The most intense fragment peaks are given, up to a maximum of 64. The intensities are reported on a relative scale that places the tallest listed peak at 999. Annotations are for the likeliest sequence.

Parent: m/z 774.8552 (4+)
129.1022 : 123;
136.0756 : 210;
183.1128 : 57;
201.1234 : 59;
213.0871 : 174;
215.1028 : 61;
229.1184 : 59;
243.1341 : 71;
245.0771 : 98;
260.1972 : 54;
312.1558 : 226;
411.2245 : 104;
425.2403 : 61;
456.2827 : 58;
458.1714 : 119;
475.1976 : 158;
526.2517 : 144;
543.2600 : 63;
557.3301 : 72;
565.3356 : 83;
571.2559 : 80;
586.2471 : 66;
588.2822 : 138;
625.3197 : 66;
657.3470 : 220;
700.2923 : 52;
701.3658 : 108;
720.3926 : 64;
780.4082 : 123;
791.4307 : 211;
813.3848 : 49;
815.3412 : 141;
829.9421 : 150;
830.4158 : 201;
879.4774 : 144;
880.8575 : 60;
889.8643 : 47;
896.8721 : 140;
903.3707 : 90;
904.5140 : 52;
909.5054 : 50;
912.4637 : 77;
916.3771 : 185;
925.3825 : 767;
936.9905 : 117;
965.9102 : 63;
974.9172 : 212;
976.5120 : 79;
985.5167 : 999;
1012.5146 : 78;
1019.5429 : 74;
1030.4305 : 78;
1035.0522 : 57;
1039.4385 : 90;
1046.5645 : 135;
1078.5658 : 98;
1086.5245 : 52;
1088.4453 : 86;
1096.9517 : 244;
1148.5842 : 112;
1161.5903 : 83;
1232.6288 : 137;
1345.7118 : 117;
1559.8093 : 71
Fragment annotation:
136.0756,immonium Y
215.1028,b2
456.2827,b4
557.3301,b5
586.2471,y5
700.2923,y6
720.3926,b6
791.4307,b7
815.3412,y14++
896.8721,y15++
904.5140,b8
916.3771,y16-H2O++
925.3825,y16++
965.9102,y17-H2O++
974.9172,y17++
1019.5429,b9
1030.4305,y18-H2O++
1039.4385,y18++
1088.4453,y19-NH3++
1096.9517,y19++
1148.5842,b10
Best candidate: VDKLTYALDEVGYSIAQTYEVNHTEEA plus a calcium ion in place of two protons (+37.947 Da), site not determined
Posterior probability: 90%
Measured neutral mass: 3095.392 Da

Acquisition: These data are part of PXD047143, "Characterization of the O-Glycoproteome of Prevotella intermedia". The sample was taken from Prevotella intermedia ATCC 25611 = DSM 20706. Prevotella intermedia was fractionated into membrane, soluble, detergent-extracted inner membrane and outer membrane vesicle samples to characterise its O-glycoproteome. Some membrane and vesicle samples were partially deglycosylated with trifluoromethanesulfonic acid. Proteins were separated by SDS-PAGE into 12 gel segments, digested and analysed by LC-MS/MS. Sample details: strain: ATCC 25611. Digest: trypsin. Measured on Orbitrap Fusion Lumos.